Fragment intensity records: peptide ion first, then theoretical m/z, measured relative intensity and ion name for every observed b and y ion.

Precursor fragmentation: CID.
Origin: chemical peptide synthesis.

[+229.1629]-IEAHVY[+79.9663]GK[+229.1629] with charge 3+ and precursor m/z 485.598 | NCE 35
- 340.700 74 "b4++"
- 343.254 12 "b1"
- 376.276 9 "y1"
- 388.201 100 "y4++"
- 390.234 17 "b5++"
- 433.297 41 "y2"
- 456.731 16 "y5++"
- 472.297 38 "b2"
- 492.249 17 "y6++"
- 511.749 20 "b6++"
- 540.260 2 "b7++"
- 543.334 37 "b3"
- 676.327 67 "y3"
- 680.393 60 "b4"
- 775.395 19 "y4"
- 779.461 1 "b5"

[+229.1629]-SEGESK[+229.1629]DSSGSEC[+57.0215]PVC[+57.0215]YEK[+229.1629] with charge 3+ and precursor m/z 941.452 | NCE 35
- 317.202 3 "b1"
- 376.276 17 "y1"
- 414.710 1 "y4++"
- 446.245 11 "b2"
- 503.266 3 "b3"
- 505.318 12 "y2"
- 512.770 5 "y6++"
- 538.803 5 "b6++"
- 592.786 4 "y7++"
- 596.317 100 "b7++"
- 632.309 16 "b4"
- 639.833 7 "b8++"
- 668.382 23 "y3"
- 683.349 10 "b9++"
- 711.859 8 "b10++"
- 719.341 3 "b5"
- 755.375 14 "b11++"
- 816.366 1 "y12++"
- 819.897 37 "b12++"
- 828.412 45 "y4"
- 899.912 46 "b13++"
- 927.481 6 "y5"
- 948.438 5 "b14++"
- 997.972 22 "b15++"
- 1024.533 63 "y6"
- 1052.508 4 "y14++"
- 1076.599 2 "b6"
- 1077.988 12 "b16++"
- 1096.024 14 "y15++"
- 1159.520 10 "b17++"
- 1160.546 3 "y16++"
- 1184.564 28 "y7"
- 1189.056 32 "y17++"
- 1191.626 13 "b7"
- 1224.041 16 "b18++"
- 1253.578 9 "y18++"
- 1278.658 3 "b8"
- 1313.607 6 "y8"
- 1365.690 2 "b9"
- 1400.639 5 "y9"
- 1422.711 2 "b10"
- 1457.660 8 "y10"
- 1509.743 2 "b11"
- 1544.692 4 "y11"
- 1631.724 37 "y12"
- 1638.786 7 "b12"
- 1746.751 3 "y13"
- 1798.817 4 "b13"
- 1994.938 1 "b15"

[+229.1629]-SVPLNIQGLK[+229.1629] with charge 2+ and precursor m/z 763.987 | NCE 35
- 317.202 27 "b1"
- 376.276 19 "y1"
- 416.271 44 "b2"
- 489.360 5 "y2"
- 513.323 1 "b3"
- 546.381 25 "y3"
- 556.355 5 "y8++"
- 605.890 6 "y9++"
- 626.407 8 "b4"
- 674.440 19 "y4"
- 740.450 16 "b5"
- 787.524 11 "y5"
- 853.534 12 "b6"
- 901.567 12 "y6"
- 981.593 11 "b7"
- 1014.651 5 "y7"
- 1038.615 5 "b8"
- 1111.704 100 "y8"
- 1151.699 9 "b9"
- 1210.772 5 "y9"

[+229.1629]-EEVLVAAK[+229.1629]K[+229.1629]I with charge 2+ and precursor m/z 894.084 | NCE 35
- 359.213 17 "b1"
- 488.255 47 "b2"
- 489.360 20 "y2"
- 494.850 7 "y5++"
- 544.384 12 "y6++"
- 587.324 52 "b3"
- 600.926 8 "y7++"
- 649.908 10 "b8++"
- 650.460 15 "y8++"
- 700.408 78 "b4"
- 714.981 20 "y9++"
- 799.476 69 "b5"
- 828.537 96 "b9++"
- 846.618 35 "y3"
- 870.513 46 "b6"
- 917.655 38 "y4"
- 941.551 18 "b7"
- 988.692 100 "y5"
- 1087.760 57 "y6"
- 1200.844 50 "y7"
- 1298.808 17 "b8"
- 1299.913 30 "y8"
- 1428.955 10 "y9"

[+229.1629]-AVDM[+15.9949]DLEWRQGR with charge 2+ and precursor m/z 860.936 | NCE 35
- 416.215 14 "y6++"
- 472.757 14 "y7++"
- 515.303 100 "b3"
- 516.300 14 "y4"
- 603.788 29 "y9++"
- 702.379 57 "y5"
- 777.365 57 "b5"
- 831.422 86 "y6"
- 944.506 100 "y7"
- 1019.492 29 "b7"
- 1206.568 29 "y9"

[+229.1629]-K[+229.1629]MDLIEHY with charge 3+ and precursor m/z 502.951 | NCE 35
- 182.081 3 "y1"
- 319.140 10 "y2"
- 417.251 29 "b3++"
- 448.183 4 "y3"
- 473.793 9 "b4++"
- 530.335 24 "b5++"
- 594.857 100 "b6++"
- 663.386 18 "b7++"
- 674.351 5 "y5"
- 1188.706 1 "b6"

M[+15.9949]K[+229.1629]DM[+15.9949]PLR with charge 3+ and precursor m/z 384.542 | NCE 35
- 175.119 63 "y1"
- 193.132 15 "y3++"
- 253.154 43 "b2++"
- 266.649 37 "y4++"
- 288.203 15 "y2"
- 310.667 100 "b3++"
- 324.163 54 "y5++"
- 432.711 2 "b5++"
- 489.254 26 "b6++"
- 502.792 13 "y6++"
- 505.301 39 "b2"
- 532.291 52 "y4"
- 620.328 9 "b3"
- 647.318 30 "y5"
- 767.363 2 "b4"

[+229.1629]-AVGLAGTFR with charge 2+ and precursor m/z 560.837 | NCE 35
- 175.119 23 "y1"
- 301.207 68 "b1"
- 322.187 8 "y2"
- 400.276 57 "b2"
- 423.235 4 "y3"
- 457.297 32 "b3"
- 480.257 17 "y4"
- 570.381 49 "b4"
- 641.418 57 "b5"
- 664.378 10 "y6"
- 698.440 38 "b6"
- 721.399 100 "y7"
- 799.488 79 "b7"
- 820.468 86 "y8"
- 946.556 30 "b8"

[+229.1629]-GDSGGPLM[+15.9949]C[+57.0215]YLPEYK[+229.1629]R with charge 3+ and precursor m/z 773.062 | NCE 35
- 402.219 50 "b2"
- 921.536 100 "y5"
- 958.484 100 "y14++"
- 1072.034 100 "b15++"

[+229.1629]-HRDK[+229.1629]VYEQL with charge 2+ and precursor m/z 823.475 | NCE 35
- 367.229 3 "b1"
- 498.311 8 "b4++"
- 523.330 7 "b2"
- 547.845 14 "b5++"
- 629.377 26 "b6++"
- 638.357 70 "b3"
- 640.364 4 "y8++"
- 693.898 100 "b7++"
- 757.928 95 "b8++"
- 995.615 2 "b4"
- 1008.593 73 "y6"
- 1094.683 3 "b5"
- 1123.620 12 "y7"
- 1257.747 2 "b6"
- 1279.721 3 "y8"
- 1386.789 3 "b7"

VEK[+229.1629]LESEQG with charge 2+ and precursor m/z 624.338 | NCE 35
- 204.098 6 "y2"
- 229.118 1 "b2"
- 350.234 1 "b4++"
- 414.755 2 "b5++"
- 420.173 5 "y4"
- 458.271 3 "b6++"
- 510.282 6 "y7++"
- 522.792 14 "b7++"
- 549.215 28 "y5"
- 574.803 10 "y8++"
- 586.376 25 "b3"
- 586.822 100 "b8++"
- 662.299 5 "y6"
- 699.460 10 "b4"
- 828.503 31 "b5"
- 915.535 9 "b6"
- 1019.557 5 "y7"
- 1044.578 20 "b7"

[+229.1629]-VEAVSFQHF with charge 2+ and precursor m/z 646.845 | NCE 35
- 303.145 25 "y2"
- 329.239 4 "b1"
- 418.208 1 "y7++"
- 431.204 3 "y3"
- 458.281 13 "b2"
- 482.730 9 "y8++"
- 529.318 7 "b3"
- 564.306 76 "b8++"
- 578.272 3 "y4"
- 628.387 32 "b4"
- 665.304 4 "y5"
- 715.419 15 "b5"
- 764.373 2 "y6"
- 835.410 3 "y7"
- 862.487 11 "b6"
- 964.452 4 "y8"
- 990.546 100 "b7"

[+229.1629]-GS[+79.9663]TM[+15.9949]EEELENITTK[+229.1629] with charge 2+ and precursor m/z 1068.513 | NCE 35
- 376.276 86 "y1"
- 454.190 13 "b2"
- 477.323 34 "y2"
- 524.316 3 "y7++"
- 555.238 3 "b3"
- 578.371 76 "y3"
- 588.837 12 "y8++"
- 653.359 7 "y9++"
- 691.455 36 "y4"
- 702.273 13 "b4"
- 717.880 16 "y10++"
- 791.398 28 "y11++"
- 805.498 90 "y5"
- 831.316 36 "b5"
- 841.921 8 "y12++"
- 925.421 16 "y13++"
- 934.541 75 "y6"
- 960.358 73 "b6"
- 1047.625 100 "y7"
- 1089.401 26 "b7"
- 1176.667 56 "y8"
- 1202.485 23 "b8"
- 1305.710 47 "y9"
- 1331.528 27 "b9"
- 1434.753 28 "y10"
- 1445.570 9 "b10"
- 1558.655 28 "b11"
- 1581.788 12 "y11"
- 1659.702 7 "b12"
- 1682.836 25 "y12"
- 1760.750 14 "b13"
- 1849.834 3 "y13"

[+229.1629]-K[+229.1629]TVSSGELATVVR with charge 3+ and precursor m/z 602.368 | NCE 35
- 175.119 8 "y1"
- 274.187 3 "y2"
- 294.218 13 "b1++"
- 344.742 35 "b2++"
- 373.256 7 "y3"
- 394.276 54 "b3++"
- 422.748 1 "y8++"
- 437.792 28 "b4++"
- 466.264 4 "y9++"
- 474.303 11 "y4"
- 481.308 21 "b5++"
- 509.780 15 "y10++"
- 545.341 24 "y5"
- 559.314 7 "y11++"
- 574.340 100 "b7++"
- 587.428 82 "b1"
- 630.882 76 "b8++"
- 658.425 35 "y6"
- 666.400 75 "b9++"
- 688.476 1 "b2"
- 716.924 69 "b10++"
- 766.458 21 "b11++"
- 787.544 14 "b3"
- 815.993 38 "b12++"
- 844.489 17 "y8"
- 874.576 3 "b4"
- 931.521 20 "y9"
- 1018.630 59 "b6"
- 1117.621 7 "y11"
- 1218.669 11 "y12"